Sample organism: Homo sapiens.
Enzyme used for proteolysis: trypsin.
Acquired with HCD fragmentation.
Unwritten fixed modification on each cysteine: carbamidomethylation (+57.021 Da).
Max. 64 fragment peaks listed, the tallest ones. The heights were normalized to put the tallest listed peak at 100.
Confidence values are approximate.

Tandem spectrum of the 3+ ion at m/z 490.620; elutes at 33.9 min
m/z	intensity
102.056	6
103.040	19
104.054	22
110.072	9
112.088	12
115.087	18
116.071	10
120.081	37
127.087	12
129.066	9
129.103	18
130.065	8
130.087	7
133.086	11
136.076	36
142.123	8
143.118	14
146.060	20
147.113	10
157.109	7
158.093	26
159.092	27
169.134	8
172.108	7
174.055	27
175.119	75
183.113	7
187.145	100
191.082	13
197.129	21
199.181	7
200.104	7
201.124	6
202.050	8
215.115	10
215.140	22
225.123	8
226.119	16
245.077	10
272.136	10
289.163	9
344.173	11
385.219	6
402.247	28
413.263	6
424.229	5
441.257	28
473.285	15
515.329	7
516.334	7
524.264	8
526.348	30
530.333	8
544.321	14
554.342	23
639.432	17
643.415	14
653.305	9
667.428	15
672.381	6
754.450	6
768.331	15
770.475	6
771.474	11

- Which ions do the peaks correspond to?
  y1 +R: 175.119
y4 +GLG: 402.247
y5 +A: 473.285
y6 +A: 544.321
y7 +Q: 672.381
b4: 441.257
b5 +I: 554.342
b6 +L: 667.428
y1-H2O: 157.109
y1-NH3: 158.093
y2-NH3: 215.115
y4-NH3: 385.219
b4-NH3: 424.229
a4: 413.263
a5: 526.348
a6: 639.432
internal-AAG: 200.104
imm(M): 104.054
imm(R-NH3): 112.088

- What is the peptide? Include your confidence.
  {"RGVQILMQAAGLGR": 0.99}